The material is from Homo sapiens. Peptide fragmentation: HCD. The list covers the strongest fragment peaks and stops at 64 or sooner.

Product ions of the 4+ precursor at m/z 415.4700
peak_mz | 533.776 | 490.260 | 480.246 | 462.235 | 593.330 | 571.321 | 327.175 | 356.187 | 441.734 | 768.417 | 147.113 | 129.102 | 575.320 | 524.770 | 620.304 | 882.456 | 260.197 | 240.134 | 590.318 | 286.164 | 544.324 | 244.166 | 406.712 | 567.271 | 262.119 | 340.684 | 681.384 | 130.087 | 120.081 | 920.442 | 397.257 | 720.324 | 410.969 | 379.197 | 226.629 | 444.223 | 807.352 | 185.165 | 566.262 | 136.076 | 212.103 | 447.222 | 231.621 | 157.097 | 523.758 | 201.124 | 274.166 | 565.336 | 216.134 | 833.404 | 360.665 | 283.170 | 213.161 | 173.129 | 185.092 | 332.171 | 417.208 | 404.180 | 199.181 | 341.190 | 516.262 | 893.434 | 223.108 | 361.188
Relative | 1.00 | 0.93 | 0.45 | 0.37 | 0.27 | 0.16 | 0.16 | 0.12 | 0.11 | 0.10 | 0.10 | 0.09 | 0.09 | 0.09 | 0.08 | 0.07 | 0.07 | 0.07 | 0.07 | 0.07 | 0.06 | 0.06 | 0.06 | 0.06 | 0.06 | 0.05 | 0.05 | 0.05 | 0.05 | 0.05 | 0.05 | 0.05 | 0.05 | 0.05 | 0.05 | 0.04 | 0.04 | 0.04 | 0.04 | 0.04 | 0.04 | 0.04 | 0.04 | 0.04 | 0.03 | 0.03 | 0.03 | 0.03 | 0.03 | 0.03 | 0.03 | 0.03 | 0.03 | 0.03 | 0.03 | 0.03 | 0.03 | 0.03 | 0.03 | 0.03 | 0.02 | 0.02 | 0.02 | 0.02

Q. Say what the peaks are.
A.
533.78,y9²⁺
490.26,y8²⁺
480.25,b4
462.24,b4-H2O
593.33,b5
327.18,y8³⁺
356.19,y9³⁺
441.73,y7²⁺
768.42,y6
147.11,y1
129.10,y1-H2O
575.32,b5-H2O
524.77,y9-H2O²⁺
882.46,y7
260.20,y2
590.32,y10²⁺
544.32,y4
340.68,b6²⁺
681.38,y5
130.09,y1-NH3
120.08,imm F
397.26,y3
720.32,internal PNSHFH
410.97,precursor-H2O⁴⁺
379.20,b3
136.08,imm Y
212.10,internal PN
231.62,b4-H2O²⁺
157.10,internal SP-CO
201.12,internal IS
565.34,a5
216.13,b2
173.13,internal IS-CO
185.09,internal SP
332.17,b6-NH3²⁺
361.19,b3-H2O

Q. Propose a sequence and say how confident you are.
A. KSYTISPNSHFHIK
P(correct): 0.99